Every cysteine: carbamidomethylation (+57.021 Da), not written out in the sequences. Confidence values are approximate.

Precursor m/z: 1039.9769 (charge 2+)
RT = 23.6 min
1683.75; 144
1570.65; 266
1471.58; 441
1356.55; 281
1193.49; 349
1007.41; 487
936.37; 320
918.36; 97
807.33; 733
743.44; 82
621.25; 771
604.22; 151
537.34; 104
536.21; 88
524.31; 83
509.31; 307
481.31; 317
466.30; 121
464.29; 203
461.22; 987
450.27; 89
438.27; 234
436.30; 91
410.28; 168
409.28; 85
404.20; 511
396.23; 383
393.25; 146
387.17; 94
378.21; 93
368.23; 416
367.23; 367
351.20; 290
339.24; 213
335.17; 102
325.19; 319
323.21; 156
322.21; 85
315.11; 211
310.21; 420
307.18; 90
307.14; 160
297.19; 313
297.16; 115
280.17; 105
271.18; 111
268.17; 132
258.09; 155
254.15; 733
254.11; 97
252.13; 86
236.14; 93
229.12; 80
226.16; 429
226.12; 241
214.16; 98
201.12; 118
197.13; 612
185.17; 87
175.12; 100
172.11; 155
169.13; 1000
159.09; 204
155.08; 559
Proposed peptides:
* AAGPVLVDYWAEWCGPCK, probability 0.99
Calculated mass: 2077.9390 Da
Intensity explained: 76%
Stretches of unproven order: A1-P4, C17-K18
What each peak is: 155.08 internal GP, 159.09 immonium W, 169.13 internal PV-CO, 172.11 a3, 197.13 internal PV, 226.12 internal AGP, 254.15 internal GPV, 258.09 internal PC, 297.16 b4, 307.14 y2, 310.21 internal PVL, 315.11 internal CGP, 325.19 internal AGPV, 367.23 internal GPVL, 368.23 a5, 378.21 b5-H2O, 387.17 internal WAE, 396.23 b5, 404.20 y3, 409.28 internal PVLV, 461.22 y4, 481.31 a6, 509.31 b6, 524.31 internal PVLVD, 536.21 internal DYWA, 604.22 y5-NH3, 621.25 y5, 807.33 y6, 918.36 y7-H2O, 936.37 y7, 1007.41 y8, 1193.49 y9, 1356.55 y10, 1471.58 y11, 1570.65 y12, 1683.75 y13

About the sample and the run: Digestion protease: trypsin. Acquired on Q Exactive with HCD.